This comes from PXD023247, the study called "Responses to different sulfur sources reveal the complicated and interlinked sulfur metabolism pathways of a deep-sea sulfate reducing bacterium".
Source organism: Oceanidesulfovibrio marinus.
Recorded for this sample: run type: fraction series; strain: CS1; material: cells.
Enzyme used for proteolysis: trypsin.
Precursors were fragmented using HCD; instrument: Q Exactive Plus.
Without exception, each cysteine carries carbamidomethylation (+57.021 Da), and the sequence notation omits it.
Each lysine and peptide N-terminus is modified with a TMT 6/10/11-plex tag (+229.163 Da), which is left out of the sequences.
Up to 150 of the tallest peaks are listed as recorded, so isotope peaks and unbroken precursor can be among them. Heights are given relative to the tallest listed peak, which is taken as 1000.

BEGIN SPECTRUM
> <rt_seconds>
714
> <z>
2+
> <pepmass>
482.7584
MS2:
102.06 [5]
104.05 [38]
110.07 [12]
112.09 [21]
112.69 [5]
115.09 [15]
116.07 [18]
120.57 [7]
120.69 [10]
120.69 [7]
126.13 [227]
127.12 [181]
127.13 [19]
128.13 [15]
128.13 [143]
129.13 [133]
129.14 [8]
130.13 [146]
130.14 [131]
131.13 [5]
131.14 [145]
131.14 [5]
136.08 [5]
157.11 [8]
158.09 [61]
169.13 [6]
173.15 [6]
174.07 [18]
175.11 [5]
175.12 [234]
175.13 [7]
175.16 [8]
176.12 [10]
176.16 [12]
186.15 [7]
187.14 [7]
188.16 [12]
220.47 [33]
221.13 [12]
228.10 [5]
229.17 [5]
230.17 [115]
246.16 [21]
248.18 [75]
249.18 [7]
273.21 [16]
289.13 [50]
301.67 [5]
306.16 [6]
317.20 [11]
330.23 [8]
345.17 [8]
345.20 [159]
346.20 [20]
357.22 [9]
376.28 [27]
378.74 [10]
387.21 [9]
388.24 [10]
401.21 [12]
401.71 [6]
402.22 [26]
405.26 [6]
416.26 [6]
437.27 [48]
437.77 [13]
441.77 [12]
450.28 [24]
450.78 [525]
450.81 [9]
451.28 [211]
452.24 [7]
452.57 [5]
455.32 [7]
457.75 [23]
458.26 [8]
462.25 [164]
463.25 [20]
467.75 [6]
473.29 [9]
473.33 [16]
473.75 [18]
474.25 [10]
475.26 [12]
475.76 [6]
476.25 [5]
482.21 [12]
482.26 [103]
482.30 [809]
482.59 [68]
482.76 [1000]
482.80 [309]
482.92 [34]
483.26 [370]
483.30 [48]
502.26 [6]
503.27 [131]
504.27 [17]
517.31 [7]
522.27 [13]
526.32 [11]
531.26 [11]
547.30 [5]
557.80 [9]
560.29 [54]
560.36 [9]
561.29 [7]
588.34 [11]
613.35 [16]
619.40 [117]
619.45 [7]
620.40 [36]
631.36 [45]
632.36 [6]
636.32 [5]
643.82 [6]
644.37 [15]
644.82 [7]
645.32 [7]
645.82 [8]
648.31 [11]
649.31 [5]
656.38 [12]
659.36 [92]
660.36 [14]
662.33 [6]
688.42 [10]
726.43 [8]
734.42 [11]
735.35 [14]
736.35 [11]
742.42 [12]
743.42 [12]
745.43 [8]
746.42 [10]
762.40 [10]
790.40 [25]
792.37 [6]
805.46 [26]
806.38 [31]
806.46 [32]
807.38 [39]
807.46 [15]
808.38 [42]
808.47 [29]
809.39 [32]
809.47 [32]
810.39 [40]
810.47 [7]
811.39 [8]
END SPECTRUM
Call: SADGVMR
Probability: 0.95
Not ruled out: none
PTMs: only the fixed ones | Formula: C36[13C]4H70N11[15N]O13S | Monoisotopic mass: 963.5011 Da | Intensity explained: 50% | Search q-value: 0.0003 | Protein: Cofactor-independent phosphoglycerate mutase (DQK91_00455, A0A6M4XB28) | Observed mass: 963.502 Da
Interpreted peaks:
| m/z | ion |
|---|---|
| 175.12 | y1 |
| 306.16 | y2 |
| 462.25 | y4 |
| 648.31 | y6 |
| 317.20 | b1 |
| 388.24 | b2 |
| 503.27 | b3 |
| 560.29 | b4 |
| 659.36 | b5 |
| 790.40 | b6 |
| 157.11 | y1-H2O |
| 158.09 | y1-NH3 |
| 289.13 | y2-NH3 |
| 631.36 | a5 |
| 762.40 | a6 |
| 473.75 | prec-H2O²⁺ |
| 474.25 | prec-NH3²⁺ |
| 482.76 | prec²⁺ |
| 104.05 | immonium M |
| 112.09 | immonium R-NH3 |
| 230.17 | whole tag |
| 126.13 | reporter |
| 127.12 | reporter |
| 127.13 | reporter |
| 128.13 | reporter |
| 128.13 | reporter |
| 129.13 | reporter |
| 129.14 | reporter |
| 130.13 | reporter |
| 130.14 | reporter |
| 131.13 | reporter |
| 131.14 | reporter |
| 131.14 | reporter |
| 176.12 | y1 13C |
| 463.25 | y4 13C |
| 483.26 | prec²⁺ 13C |
| 504.27 | b3 13C |
| 561.29 | b4 13C |
| 632.36 | a5 13C |
| 649.31 | y6 13C |
| 660.36 | b5 13C |